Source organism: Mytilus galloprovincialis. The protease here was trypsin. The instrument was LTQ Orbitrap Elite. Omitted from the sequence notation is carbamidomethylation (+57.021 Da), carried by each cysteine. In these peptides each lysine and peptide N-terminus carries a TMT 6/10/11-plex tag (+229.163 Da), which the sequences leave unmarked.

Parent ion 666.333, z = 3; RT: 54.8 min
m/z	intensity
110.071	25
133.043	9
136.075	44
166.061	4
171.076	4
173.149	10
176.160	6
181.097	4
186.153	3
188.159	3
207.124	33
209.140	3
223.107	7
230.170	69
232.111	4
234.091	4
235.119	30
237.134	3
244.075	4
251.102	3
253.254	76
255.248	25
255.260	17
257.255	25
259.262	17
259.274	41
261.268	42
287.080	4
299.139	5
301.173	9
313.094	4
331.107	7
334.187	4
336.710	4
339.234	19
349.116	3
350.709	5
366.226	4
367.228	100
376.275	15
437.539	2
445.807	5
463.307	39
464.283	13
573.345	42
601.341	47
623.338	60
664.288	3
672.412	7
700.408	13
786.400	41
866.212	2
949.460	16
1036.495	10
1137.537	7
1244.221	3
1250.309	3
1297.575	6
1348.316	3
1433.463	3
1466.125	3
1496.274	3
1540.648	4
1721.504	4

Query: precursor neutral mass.
Mass (neutral) 1995.977 Da, computed as (m/z − 1.00728) × 3.

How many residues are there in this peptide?
12 residues long.

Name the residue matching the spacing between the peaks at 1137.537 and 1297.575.
It works out to 160.038, which fits cysteine (C) with carbamidomethylation (residue mass 160.031).

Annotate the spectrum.
mz,ion
110.071,H immonium
133.043,C(cam) immonium
136.075,Y immonium
207.124,PH-CO internal
209.140,HV-CO internal
223.107,SY-CO internal
230.170,cleaved tag
235.119,PH internal
237.134,HV internal
251.102,SY internal
301.173,b3²⁺
331.107,CTS-H2O internal
334.187,PHV internal
339.234,a1
349.116,CTS internal
350.709,b4²⁺
367.228,b1
376.275,y1
463.307,y2
464.283,b2
573.345,a3
601.341,b3
623.338,y3
672.412,a4
700.408,b4
786.400,y4
949.460,y5
1036.495,y6
1137.537,y7
1297.575,y8

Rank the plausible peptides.
HPHVCTSYYCSK
Confidence: 0.99

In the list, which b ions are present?
b1, b2, b3 and b4.

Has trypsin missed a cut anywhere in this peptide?
No missed sites.

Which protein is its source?
Myticin-B (P82102), residues 21 to 32 (other genes whose proteins hold it: 1).